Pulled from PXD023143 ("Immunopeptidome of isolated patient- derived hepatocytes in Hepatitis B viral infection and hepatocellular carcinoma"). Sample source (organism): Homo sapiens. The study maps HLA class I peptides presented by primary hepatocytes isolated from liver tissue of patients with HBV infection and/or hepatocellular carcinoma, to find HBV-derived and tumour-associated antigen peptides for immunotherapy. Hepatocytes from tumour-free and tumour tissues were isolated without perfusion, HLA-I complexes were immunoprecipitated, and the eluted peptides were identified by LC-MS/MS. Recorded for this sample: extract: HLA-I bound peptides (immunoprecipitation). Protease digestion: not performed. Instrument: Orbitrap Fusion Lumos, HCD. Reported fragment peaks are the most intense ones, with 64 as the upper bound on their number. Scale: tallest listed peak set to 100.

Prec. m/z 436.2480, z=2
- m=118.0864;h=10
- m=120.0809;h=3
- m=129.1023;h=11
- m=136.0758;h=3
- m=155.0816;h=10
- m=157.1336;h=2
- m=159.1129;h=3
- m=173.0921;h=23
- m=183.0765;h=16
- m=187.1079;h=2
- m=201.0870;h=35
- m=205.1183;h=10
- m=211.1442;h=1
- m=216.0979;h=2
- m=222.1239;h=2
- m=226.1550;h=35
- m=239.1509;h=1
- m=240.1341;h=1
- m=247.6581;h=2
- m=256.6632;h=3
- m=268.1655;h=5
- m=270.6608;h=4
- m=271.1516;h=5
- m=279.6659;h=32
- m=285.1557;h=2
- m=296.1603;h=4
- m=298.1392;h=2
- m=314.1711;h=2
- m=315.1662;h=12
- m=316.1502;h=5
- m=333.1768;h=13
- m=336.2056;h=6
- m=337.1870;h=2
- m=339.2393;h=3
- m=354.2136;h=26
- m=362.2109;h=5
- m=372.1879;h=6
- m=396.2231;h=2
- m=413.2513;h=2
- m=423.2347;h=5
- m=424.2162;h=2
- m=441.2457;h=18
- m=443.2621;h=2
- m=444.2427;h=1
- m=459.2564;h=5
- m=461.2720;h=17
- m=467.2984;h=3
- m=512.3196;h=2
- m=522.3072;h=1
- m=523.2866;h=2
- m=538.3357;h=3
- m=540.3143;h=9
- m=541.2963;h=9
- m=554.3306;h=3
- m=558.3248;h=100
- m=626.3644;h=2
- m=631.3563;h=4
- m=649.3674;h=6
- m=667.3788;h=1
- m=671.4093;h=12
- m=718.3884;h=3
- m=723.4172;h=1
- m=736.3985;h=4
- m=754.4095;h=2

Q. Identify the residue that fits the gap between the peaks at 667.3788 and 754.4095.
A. With a residue mass of 87.0320, serine (S) matches the gap of 87.0307.

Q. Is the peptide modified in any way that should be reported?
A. None.

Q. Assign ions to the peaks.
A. {"y1": 118.0864, "a2": 173.0921, "b2-H2O": 183.0765, "y2-H2O": 187.1079, "b2": 201.0870, "y2": 205.1183, "int LP": 211.1442, "int QS": 216.0979, "int PK": 226.1550, "y5-H2O++": 270.6608, "y5-NH3++": 271.1516, "y5++": 279.6659, "b3-H2O": 296.1603, "b3": 314.1711, "y3-H2O": 315.1662, "y3-NH3": 316.1502, "y3": 333.1768, "y6++": 336.2056, "int LPK": 339.2393, "int PKQ": 354.2136, "int PKQS": 441.2457, "y4-H2O": 443.2621, "y4-NH3": 444.2427, "y4": 461.2720, "int LPKQ": 467.2984, "y5-H2O": 540.3143, "y5-NH3": 541.2963, "y5": 558.3248, "b6-H2O": 649.3674, "b6": 667.3788, "y6": 671.4093, "b7-H2O": 736.3985, "b7": 754.4095}

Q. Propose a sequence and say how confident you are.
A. EALPKQSV (confidence 99%)

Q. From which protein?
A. Transcription factor BTF3 (BTF3, P20290), residues 167 to 174.

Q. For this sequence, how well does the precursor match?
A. +0.4 ppm, based on a calculated m/z of 436.2478.